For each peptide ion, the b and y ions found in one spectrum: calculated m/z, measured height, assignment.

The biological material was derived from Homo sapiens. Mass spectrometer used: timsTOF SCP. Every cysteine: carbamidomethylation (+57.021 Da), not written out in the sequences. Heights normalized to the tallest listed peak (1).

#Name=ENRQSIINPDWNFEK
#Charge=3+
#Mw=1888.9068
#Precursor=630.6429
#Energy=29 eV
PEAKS
308.146:0.47 <b5 2+>
423.224:0.52 <y3>
468.217:1.00 <y7 2+>
478.251:0.55 <b8 2+>
525.238:0.64 <y8 2+>
537.267:0.17 <y4>
615.284:0.37 <b5>
723.346:0.27 <y5>
728.369:0.43 <b6>
838.373:0.35 <y6>
841.453:0.50 <b7>
935.426:0.52 <y7>
955.496:0.25 <b8>
1049.469:0.29 <y8>

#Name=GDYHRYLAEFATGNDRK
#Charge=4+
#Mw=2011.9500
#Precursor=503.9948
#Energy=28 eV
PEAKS
303.214:0.26 <y2>
345.680:0.64 <y6 2+>
396.675:0.39 <b6 2+>
418.241:0.31 <y3>
453.217:0.40 <b7 2+>
454.733:0.41 <y8 2+>
488.735:0.40 <b8 2+>
519.254:0.35 <y9 2+>
532.284:0.37 <y4>
553.257:1.00 <b9 2+>
589.305:0.48 <y5>
626.791:0.44 <b10 2+>
629.279:0.29 <b5>
690.353:0.61 <y6>
761.390:0.29 <y7>
905.426:0.27 <b7>
908.458:0.21 <y8>
978.472:0.26 <y16 2+>
1037.501:0.14 <y9>

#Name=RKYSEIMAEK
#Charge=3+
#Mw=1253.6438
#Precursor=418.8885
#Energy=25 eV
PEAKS
276.155:0.59 <y2>
285.203:0.51 <b2>
332.674:0.85 <b5 2+>
347.193:0.99 <y3>
389.216:0.64 <b6 2+>
448.267:0.67 <b3>
478.233:0.68 <y4>
490.255:1.00 <b8 2+>
535.299:0.51 <b4>
591.317:0.60 <y5>
664.341:0.50 <b5>
777.425:0.35 <b6>
807.392:0.45 <y7>
908.466:0.38 <b7>
970.455:0.48 <y8>

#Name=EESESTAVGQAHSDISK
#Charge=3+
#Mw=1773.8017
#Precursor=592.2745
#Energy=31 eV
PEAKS
259.092:0.81 <b2>
346.124:0.51 <b3>
462.256:0.59 <y4>
471.736:1.00 <y9 2+>
549.288:0.36 <y5>
556.788:0.72 <y11 2+>
607.312:0.71 <y12 2+>
650.828:0.53 <y13 2+>
663.247:0.91 <b6>
686.347:0.64 <y6>
715.350:0.91 <y14 2+>
757.384:0.45 <y7>
823.387:0.66 <y16 2+>
833.352:0.20 <b8>
885.442:0.27 <y8>
942.464:0.28 <y9>
1041.532:0.29 <y10>

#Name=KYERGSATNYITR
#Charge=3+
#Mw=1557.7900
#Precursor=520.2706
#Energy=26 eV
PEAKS
389.251:0.57 <y3>
447.227:0.78 <b8 2+>
504.249:0.64 <b9 2+>
552.314:0.48 <y4>
569.802:0.56 <y10 2+>
585.781:0.57 <b10 2+>
634.323:0.57 <y11 2+>
634.331:0.70 <b5>
666.357:0.57 <y5>
715.855:1.00 <y12 2+>
767.405:0.60 <y6>
893.448:0.26 <b8>
1007.490:0.40 <b9>

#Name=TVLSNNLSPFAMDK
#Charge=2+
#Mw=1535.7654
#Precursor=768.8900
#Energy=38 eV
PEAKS
393.180:0.65 <y3>
401.239:0.34 <b4>
464.217:1.00 <y4>
515.282:0.57 <b5>
708.339:0.91 <y6>
742.409:0.59 <b7>
795.371:0.82 <y7>
908.455:0.59 <y8>
1022.498:0.42 <y9>
1136.541:0.45 <y10>
1223.573:0.95 <y11>

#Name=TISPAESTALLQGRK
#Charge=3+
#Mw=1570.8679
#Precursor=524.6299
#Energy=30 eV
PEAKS
488.294:0.96 <y4>
587.333:0.66 <y11 2+>
601.378:0.71 <y5>
635.859:1.00 <y12 2+>
679.375:0.68 <y13 2+>
714.462:0.66 <y6>
785.499:0.10 <y7>
886.547:0.75 <y8>
973.579:0.72 <y9>
1270.711:0.50 <y12>

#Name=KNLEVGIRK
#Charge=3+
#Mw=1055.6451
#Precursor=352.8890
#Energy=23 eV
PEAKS
356.229:0.98 <b3>
473.319:0.51 <y4>
485.272:0.58 <b4>
572.388:1.00 <y5>
701.430:0.68 <y6>

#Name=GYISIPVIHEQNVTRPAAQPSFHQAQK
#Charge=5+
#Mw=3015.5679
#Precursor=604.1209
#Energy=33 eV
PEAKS
221.092:0.40 <b2>
237.637:0.06 <y4 2+>
275.171:0.37 <y2>
334.176:1.00 <b3>
346.208:0.50 <y3>
471.743:0.72 <y8 2+>
474.267:0.71 <y4>
555.303:0.71 <b10 2+>
611.326:0.45 <y5>
631.345:0.45 <b6>
758.394:0.67 <y6>
845.426:0.32 <y7>
890.466:0.40 <y16 2+>
942.479:0.18 <y8>
954.495:0.56 <y17 2+>
1019.017:0.29 <y18 2+>
1309.665:0.49 <y12>

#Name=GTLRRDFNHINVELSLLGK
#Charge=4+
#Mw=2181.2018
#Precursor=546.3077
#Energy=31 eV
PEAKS
317.218:0.45 <y3>
430.302:0.60 <y4>
480.754:0.80 <b8 2+>
517.334:1.00 <y5>
549.284:0.91 <b9 2+>
605.826:0.95 <b10 2+>
630.419:0.41 <y6>
662.847:1.00 <b11 2+>
699.390:0.74 <b6>
712.381:0.60 <b12 2+>
759.461:0.39 <y7>
776.903:0.57 <b13 2+>
833.445:0.95 <b14 2+>
876.961:0.82 <b15 2+>
960.501:0.64 <b8>

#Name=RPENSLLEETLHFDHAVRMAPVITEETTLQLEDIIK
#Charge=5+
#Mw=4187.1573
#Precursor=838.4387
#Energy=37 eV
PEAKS
373.281:0.75 <y3>
486.292:0.86 <y8 2+>
488.308:0.51 <y4>
584.279:0.42 <b5>
585.293:0.89 <b10 2+>
587.340:0.81 <y10 2+>
617.350:0.71 <y5>
697.363:0.47 <b6>
710.365:0.43 <b12 2+>
730.435:0.59 <y6>
858.493:0.87 <y7>
971.577:1.00 <y8>
1068.532:0.59 <b9>
1072.625:0.46 <y9>
1174.084:0.47 <b20 2+>
1185.651:0.07 <y21 2+>
1302.715:0.52 <y11>

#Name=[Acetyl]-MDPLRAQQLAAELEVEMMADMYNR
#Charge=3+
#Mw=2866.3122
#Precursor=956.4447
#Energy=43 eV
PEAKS
452.225:0.40 <y3>
491.742:0.93 <b8 2+>
548.284:1.00 <b9 2+>
619.322:0.93 <b11 2+>
683.843:0.43 <b12 2+>
698.293:0.44 <y5>
740.385:0.54 <b13 2+>
769.330:0.92 <y6>
804.906:0.68 <b14 2+>
982.477:0.73 <b8>
1031.411:0.50 <y8>
1050.002:0.21 <b18 2+>
1095.562:0.81 <b9>
1160.453:0.99 <y9>
1166.599:0.42 <b10>
1259.522:0.66 <y10>
1388.564:0.45 <y11>

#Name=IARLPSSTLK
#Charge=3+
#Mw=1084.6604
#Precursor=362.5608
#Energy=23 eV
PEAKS
341.230:0.73 <b3>
448.277:0.50 <y4>
486.795:1.00 <y9 2+>
535.309:0.72 <y5>
638.398:0.61 <b6>
826.478:0.09 <b8>

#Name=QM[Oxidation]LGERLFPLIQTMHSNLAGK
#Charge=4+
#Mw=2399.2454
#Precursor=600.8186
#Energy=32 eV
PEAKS
502.298:0.42 <y5>
589.330:0.07 <y6>
656.856:1.00 <y12 2+>
726.389:0.35 <y7>
778.916:0.50 <y14 2+>
958.477:0.48 <y9>
991.503:0.25 <b8>
1199.620:0.52 <y11>